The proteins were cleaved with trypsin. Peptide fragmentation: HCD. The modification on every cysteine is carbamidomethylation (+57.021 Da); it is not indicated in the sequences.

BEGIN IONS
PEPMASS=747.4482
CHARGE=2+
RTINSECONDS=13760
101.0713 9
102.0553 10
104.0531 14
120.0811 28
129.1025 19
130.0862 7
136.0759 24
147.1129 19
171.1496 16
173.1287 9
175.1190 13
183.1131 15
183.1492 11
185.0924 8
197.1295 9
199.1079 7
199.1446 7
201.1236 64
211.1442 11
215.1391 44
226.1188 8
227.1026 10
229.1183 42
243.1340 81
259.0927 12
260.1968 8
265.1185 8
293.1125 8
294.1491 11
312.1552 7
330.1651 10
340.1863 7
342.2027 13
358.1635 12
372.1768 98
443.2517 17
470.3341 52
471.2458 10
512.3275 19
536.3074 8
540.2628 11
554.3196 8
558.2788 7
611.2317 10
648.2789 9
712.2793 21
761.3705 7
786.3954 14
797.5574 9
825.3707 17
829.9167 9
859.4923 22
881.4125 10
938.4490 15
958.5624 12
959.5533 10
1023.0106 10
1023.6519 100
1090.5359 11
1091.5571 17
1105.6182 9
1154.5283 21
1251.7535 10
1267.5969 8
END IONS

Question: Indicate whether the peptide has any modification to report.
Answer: No reportable modification.

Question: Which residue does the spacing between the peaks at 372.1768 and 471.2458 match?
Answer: Gap of 99.0690 observed, consistent with residue mass 99.0684 for valine (V).

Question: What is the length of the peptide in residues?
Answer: The peptide has 13 residues.

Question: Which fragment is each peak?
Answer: {"1023.6519": "y9", "372.1768": "b3", "243.1340": "b2", "470.3341": "y4", "215.1391": "a2", "147.1129": "y1", "512.3275": "y9++", "129.1025": "y1-H2O", "443.2517": "a4", "358.1635": "internal EEV", "102.0553": "imm(E)", "471.2458": "b4", "1251.7535": "y11", "797.5574": "y7", "554.3196": "internal PELTL", "260.1968": "y2", "130.0862": "y1-NH3", "340.1863": "internal PEL"}

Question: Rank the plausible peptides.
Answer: IEEVPELTLPIIK, 0.99

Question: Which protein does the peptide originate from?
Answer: PR domain zinc finger protein 10 (PRDM10, Q9NQV6), residues 755 to 767.